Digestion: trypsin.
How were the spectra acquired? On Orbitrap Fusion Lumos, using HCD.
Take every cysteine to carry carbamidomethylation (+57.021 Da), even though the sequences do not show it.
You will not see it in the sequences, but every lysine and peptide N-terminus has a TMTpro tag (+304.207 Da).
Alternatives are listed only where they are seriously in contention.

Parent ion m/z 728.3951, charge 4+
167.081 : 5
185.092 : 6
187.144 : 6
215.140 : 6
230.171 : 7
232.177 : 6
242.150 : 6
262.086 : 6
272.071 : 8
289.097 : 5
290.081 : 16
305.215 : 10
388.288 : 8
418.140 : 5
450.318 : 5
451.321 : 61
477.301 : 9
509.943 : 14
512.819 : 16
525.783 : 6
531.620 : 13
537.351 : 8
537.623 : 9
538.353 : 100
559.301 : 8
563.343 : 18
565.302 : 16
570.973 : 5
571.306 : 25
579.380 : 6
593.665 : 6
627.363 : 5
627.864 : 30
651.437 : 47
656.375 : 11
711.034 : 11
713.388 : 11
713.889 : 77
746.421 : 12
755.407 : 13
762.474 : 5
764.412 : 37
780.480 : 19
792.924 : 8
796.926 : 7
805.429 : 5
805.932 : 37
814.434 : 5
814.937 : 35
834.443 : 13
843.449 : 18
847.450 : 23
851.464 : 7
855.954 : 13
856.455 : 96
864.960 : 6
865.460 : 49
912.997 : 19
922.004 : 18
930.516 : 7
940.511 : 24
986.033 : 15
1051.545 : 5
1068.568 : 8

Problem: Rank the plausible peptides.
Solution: SKEATEGDTTTLQCELSK
Match confidence: 99%

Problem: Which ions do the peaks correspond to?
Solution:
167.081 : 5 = ?
185.092 : 6 = ?
187.144 : 6 = internal TL-CO
215.140 : 6 = internal TL
230.171 : 7 = ?
232.177 : 6 = ?
242.150 : 6 = internal LQ
262.086 : 6 = internal CE-CO
272.071 : 8 = internal CE-H2O
289.097 : 5 = internal QC
290.081 : 16 = internal CE
305.215 : 10 = intact tag
388.288 : 8 = ?
418.140 : 5 = internal QCE
450.318 : 5 = ?
451.321 : 61 = y1
477.301 : 9 = b3++
509.943 : 14 = ?
512.819 : 16 = b4++
525.783 : 6 = y6-H2O++
531.620 : 13 = ?
537.351 : 8 = ?
537.623 : 9 = ?
538.353 : 100 = y2
559.301 : 8 = ?
563.343 : 18 = b5++
565.302 : 16 = ?
570.973 : 5 = ?
571.306 : 25 = ?
579.380 : 6 = ?
593.665 : 6 = ?
627.363 : 5 = ?
627.864 : 30 = b6++
651.437 : 47 = y3
656.375 : 11 = b7++
711.034 : 11 = ?
713.388 : 11 = ?
713.889 : 77 = b8++
746.421 : 12 = ?
755.407 : 13 = b9-H2O++
762.474 : 5 = y4-H2O
764.412 : 37 = b9++
780.480 : 19 = y4
792.924 : 8 = ?
796.926 : 7 = ?
805.429 : 5 = ?
805.932 : 37 = b10-H2O++
814.434 : 5 = ?
814.937 : 35 = b10++
834.443 : 13 = ?
843.449 : 18 = ?
847.450 : 23 = ?
851.464 : 7 = ?
855.954 : 13 = ?
856.455 : 96 = b11-H2O++
864.960 : 6 = ?
865.460 : 49 = b11++
912.997 : 19 = b12-H2O++
922.004 : 18 = b12++
930.516 : 7 = ?
940.511 : 24 = y5
986.033 : 15 = b13++
1051.545 : 5 = y6-NH3
1068.568 : 8 = y6